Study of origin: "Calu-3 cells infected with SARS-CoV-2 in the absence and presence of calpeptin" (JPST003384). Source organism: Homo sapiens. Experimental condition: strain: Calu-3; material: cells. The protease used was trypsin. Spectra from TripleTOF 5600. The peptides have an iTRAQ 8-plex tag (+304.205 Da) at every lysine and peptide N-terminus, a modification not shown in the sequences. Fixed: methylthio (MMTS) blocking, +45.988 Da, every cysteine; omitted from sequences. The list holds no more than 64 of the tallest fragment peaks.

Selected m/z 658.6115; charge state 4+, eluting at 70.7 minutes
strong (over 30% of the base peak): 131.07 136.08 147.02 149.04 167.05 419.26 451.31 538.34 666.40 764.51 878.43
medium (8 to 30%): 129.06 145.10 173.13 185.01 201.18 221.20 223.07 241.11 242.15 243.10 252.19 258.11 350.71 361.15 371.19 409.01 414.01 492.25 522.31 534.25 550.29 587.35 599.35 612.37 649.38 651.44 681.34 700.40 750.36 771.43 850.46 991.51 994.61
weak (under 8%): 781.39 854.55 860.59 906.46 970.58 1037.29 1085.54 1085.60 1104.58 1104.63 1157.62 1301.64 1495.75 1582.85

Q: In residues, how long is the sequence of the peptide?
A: The peptide is 17 residues long.

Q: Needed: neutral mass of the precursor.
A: 2630.417 Da; that is (m/z − 1.00728) times 4.

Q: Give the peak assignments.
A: 538.34 (y2), 878.43 (b5), 451.31 (y1), 666.40 (y3), 419.26 (b1), 136.08 (imm. Y), 550.29 (b2), 649.38 (y3-NH3), 991.51 (b6), 522.31 (a2), 750.36 (b4), 700.40 (y9++), 534.25 (int QEIY), 1157.62 (y7), 1104.58 (b7)

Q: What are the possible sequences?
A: NMAEQIIQEIYSQIQSK 99%

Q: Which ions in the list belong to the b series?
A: b1, b2, b4, b5, b6 and b7.

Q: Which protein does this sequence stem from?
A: Transketolase (TKT, P29401), residues 265 to 281.